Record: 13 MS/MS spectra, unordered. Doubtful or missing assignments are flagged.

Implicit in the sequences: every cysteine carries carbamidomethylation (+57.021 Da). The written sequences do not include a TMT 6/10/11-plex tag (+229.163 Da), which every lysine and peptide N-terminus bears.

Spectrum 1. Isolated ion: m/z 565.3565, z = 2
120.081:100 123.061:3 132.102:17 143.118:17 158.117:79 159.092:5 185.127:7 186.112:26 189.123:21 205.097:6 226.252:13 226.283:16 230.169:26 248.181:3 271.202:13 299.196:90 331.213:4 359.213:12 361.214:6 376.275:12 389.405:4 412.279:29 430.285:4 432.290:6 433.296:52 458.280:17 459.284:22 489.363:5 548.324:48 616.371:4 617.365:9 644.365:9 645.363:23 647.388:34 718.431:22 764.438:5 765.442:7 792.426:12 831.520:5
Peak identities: none
Potential peptides: no peptide assigned

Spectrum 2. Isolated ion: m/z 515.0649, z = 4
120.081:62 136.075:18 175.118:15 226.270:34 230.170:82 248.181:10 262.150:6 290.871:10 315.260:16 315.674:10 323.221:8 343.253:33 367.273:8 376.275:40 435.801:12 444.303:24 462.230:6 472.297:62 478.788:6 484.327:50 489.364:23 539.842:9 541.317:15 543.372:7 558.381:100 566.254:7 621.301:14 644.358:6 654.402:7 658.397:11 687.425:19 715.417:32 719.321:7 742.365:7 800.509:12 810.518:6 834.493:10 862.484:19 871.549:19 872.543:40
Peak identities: none
Potential peptides: not identified

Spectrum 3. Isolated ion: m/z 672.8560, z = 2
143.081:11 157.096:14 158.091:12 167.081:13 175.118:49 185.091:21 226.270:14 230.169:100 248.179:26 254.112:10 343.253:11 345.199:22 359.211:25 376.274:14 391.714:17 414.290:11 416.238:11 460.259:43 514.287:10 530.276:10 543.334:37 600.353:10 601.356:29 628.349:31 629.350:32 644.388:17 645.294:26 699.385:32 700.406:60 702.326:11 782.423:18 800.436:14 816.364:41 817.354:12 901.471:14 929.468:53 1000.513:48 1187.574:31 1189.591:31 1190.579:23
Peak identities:
175.118  y1
460.259  y4
929.468  y8
359.211  b1
416.238  b2
158.091  y1-NH3
230.169  tag ion
Potential peptides:
* EGPSRETSPR, possible

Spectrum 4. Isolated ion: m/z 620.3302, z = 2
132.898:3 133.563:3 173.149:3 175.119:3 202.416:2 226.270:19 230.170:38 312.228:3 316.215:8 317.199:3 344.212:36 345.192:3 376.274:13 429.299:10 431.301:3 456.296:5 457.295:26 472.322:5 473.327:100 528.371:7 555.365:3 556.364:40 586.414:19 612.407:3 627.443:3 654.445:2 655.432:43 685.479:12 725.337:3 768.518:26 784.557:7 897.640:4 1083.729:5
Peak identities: none
Potential peptides: no peptide assigned

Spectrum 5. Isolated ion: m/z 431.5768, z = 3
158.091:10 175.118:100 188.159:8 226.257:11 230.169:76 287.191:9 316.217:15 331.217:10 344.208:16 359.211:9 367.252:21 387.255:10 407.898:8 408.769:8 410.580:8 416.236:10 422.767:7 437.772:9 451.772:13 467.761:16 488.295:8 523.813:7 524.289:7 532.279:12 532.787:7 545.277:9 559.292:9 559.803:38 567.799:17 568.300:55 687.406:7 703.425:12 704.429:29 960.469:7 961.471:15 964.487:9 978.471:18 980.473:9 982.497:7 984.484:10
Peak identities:
175.118  y1
467.761  y6^2
359.211  b1
416.236  b2
545.277  b3
451.772  b4^2
559.803  b6^2
158.091  y1-NH3
331.217  a1
230.169  tag ion
Potential peptides:
* EGEKTDR, likely

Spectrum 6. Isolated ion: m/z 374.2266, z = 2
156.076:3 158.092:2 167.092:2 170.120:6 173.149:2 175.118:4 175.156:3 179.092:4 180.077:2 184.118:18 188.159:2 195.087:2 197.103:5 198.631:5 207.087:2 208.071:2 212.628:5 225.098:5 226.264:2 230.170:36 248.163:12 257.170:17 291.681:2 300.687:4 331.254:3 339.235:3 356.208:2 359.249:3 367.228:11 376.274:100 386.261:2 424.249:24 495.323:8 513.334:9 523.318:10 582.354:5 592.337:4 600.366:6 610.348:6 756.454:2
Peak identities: none
Potential peptides: no confident match

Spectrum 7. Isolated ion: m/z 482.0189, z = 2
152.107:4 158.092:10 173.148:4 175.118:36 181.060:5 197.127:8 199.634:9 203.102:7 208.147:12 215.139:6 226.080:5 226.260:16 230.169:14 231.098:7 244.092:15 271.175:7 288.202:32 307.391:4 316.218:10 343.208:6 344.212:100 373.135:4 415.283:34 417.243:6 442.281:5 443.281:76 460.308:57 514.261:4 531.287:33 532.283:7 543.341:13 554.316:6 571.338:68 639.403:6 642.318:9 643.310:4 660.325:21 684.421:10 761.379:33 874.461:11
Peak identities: none
Potential peptides: no peptide assigned

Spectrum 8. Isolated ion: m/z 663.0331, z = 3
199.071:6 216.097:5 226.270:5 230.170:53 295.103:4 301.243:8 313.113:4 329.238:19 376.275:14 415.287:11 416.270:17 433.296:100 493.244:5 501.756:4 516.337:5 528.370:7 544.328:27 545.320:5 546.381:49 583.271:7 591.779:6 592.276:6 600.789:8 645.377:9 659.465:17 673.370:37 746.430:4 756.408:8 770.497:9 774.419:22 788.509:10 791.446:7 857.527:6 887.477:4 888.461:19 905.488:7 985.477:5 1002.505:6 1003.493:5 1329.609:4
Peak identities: none
Potential peptides: none found

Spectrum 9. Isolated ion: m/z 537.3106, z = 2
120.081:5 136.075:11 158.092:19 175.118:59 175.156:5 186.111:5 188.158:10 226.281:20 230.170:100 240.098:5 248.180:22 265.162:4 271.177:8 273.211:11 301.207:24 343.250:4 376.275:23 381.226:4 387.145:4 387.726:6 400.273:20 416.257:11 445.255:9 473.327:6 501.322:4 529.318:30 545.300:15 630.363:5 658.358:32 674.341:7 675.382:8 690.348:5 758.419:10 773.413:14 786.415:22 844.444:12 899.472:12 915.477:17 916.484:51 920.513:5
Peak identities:
175.118  y1
416.257  y3
545.300  y4
674.341  y5
773.413  y6
301.207  b1
400.273  b2
529.318  b3
658.358  b4
786.415  b5
158.092  y1-NH3
271.177  y2-NH3
273.211  a1
501.322  a3
630.363  a4
758.419  a5
230.170  tag ion
Potential peptides:
* AVEEQLR, probable

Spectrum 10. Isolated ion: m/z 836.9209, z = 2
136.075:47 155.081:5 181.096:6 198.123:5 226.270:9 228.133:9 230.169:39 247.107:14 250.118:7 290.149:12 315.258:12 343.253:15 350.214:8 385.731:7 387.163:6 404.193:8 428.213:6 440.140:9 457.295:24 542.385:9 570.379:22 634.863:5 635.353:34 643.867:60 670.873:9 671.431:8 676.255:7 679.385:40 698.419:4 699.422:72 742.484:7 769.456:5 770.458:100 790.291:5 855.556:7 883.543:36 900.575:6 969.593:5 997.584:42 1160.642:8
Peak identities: none
Potential peptides: none found

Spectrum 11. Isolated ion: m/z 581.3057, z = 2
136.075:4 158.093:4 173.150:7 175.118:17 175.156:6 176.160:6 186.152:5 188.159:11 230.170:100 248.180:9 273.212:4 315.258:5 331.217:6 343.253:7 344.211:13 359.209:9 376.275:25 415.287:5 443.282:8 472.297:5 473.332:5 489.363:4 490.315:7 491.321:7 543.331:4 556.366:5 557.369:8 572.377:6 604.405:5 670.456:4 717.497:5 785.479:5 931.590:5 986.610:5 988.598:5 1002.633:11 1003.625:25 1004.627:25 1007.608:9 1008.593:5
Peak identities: none
Potential peptides: unknown

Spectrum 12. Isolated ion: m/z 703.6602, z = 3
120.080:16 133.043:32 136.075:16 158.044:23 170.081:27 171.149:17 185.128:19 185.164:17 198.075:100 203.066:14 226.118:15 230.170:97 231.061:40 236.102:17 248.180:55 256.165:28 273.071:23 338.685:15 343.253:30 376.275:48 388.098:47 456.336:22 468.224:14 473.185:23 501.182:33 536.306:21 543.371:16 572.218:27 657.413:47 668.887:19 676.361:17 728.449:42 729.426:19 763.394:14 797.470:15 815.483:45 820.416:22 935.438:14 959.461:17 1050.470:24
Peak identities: none
Potential peptides: unknown

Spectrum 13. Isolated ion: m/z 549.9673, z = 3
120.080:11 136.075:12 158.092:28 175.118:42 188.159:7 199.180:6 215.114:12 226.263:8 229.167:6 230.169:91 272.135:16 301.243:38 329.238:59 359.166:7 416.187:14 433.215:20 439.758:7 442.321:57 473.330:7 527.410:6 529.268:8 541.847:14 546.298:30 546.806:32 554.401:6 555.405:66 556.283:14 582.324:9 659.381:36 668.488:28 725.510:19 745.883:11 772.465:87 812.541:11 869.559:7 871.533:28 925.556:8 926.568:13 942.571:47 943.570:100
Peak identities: none
Potential peptides: not identified

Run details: Species sampled: Homo sapiens. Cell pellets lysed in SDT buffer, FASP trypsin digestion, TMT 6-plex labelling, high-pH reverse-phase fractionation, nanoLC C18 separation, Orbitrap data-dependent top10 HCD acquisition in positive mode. Digestion enzyme: trypsin. Mass spectrometer Orbitrap Fusion, fragmentation HCD.